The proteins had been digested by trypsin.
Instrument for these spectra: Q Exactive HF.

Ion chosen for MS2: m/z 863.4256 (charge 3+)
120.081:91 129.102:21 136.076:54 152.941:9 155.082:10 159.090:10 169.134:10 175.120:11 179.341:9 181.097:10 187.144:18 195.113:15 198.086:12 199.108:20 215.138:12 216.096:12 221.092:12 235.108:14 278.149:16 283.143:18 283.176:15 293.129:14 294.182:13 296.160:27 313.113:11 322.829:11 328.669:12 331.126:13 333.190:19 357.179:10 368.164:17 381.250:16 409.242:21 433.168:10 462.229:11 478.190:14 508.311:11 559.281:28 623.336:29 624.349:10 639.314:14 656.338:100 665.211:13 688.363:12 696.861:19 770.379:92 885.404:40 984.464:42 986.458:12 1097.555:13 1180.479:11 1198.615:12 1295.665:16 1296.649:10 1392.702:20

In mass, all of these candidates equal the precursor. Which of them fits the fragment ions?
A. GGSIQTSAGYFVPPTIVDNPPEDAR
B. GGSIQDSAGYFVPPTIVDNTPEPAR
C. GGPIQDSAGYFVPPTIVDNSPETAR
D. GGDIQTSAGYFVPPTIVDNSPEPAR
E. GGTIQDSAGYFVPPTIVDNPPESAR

E fits best.

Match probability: 99%
Fragment matches: y1 (175.12) | y3 (333.19) | y4 (462.23) | y5 (559.28) | y6 (656.34) | y6++ (328.67) | y7 (770.38) | y8 (885.40) | y9 (984.46) | y10 (1097.56) | y11 (1198.62) | y12 (1295.67) | y13 (1392.70) | y13++ (696.86) | b3 (216.10) | y6-NH3 (639.31) | b3-H2O (198.09) | internal-PT-H2O (181.10) | internal-TI-CO (187.14) | internal-PP (195.11) | internal-PT (199.11) | internal-TI (215.14) | internal-GY (221.09) | internal-PPT-H2O (278.15) | internal-VPP (294.18) | internal-PPT (296.16) | internal-QDS-H2O (313.11) | internal-QDS (331.13) | internal-PPTI (409.24) | internal-PPTIV (508.31) | internal-PPTIVD (623.34) | Imm-F (120.08) | Imm-Y (136.08)